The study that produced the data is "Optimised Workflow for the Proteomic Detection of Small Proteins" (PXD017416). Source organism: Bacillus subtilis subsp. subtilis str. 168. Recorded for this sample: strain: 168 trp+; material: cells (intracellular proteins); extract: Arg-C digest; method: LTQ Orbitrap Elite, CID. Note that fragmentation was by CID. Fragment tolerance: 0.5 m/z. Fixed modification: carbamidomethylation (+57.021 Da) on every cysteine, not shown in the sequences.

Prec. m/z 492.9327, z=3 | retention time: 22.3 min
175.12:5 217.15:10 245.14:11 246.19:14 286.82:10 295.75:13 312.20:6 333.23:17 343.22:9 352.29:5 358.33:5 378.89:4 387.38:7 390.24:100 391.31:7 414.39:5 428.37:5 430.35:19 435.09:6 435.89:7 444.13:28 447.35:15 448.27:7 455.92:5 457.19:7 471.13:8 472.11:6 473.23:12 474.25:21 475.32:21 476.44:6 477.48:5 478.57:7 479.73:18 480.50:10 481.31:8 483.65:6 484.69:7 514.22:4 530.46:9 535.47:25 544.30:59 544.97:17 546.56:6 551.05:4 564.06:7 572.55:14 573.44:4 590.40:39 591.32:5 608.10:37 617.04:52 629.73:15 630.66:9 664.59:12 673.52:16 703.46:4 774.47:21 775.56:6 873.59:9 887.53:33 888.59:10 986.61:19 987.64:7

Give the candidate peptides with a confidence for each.
MLNDKTAIVTGASR
Match probability: 99%
Alternative assignments: n/a

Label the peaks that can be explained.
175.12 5 y1
217.15 10 a2
245.14 11 b2
246.19 14 y5(2+)
286.82 10 ?
295.75 13 y6(2+)
312.20 6 ?
333.23 17 y3
343.22 9 y7-H2O(2+) or b6-H2O(2+)
352.29 5 ?
358.33 5 ?
378.89 4 ?
387.38 7 ?
390.24 100 y4
391.31 7 y4 iso1
414.39 5 ?
428.37 5 ?
430.35 19 ?
435.09 6 ?
435.89 7 ?
444.13 28 ?
447.35 15 ?
448.27 7 ?
455.92 5 ?
457.19 7 b4-NH3
471.13 8 ?
472.11 6 ?
473.23 12 y5-H2O
474.25 21 b4
475.32 21 ?
476.44 6 ?
477.48 5 ?
478.57 7 ?
479.73 18 ?
480.50 10 ?
481.31 8 ?
483.65 6 ?
484.69 7 ?
514.22 4 ?
530.46 9 ?
535.47 25 b10-H2O(2+)
544.30 59 b10(2+)
544.97 17 ?
546.56 6 ?
551.05 4 ?
564.06 7 ?
572.55 14 ?
573.44 4 ?
590.40 39 y6
591.32 5 y6 iso1
608.10 37 b12(2+) or y12-H2O(2+)
617.04 52 y12(2+)
629.73 15 ?
630.66 9 ?
664.59 12 y13-H2O(2+)
673.52 16 y13(2+)
703.46 4 ?
774.47 21 y8 or b7
775.56 6 ?
873.59 9 ?
887.53 33 b8
888.59 10 b8 iso1
986.61 19 b9
987.64 7 b9 iso1

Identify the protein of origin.
3-oxoacyl-[acyl-carrier-protein] reductase FabG (fabG, P51831), residues 1 to 14.

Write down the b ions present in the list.
b2, b4, b8, b9 and b10.

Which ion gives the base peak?
The m/z 390.24 peak is y4, meaning the last 4 residues (GASR), charge 1+.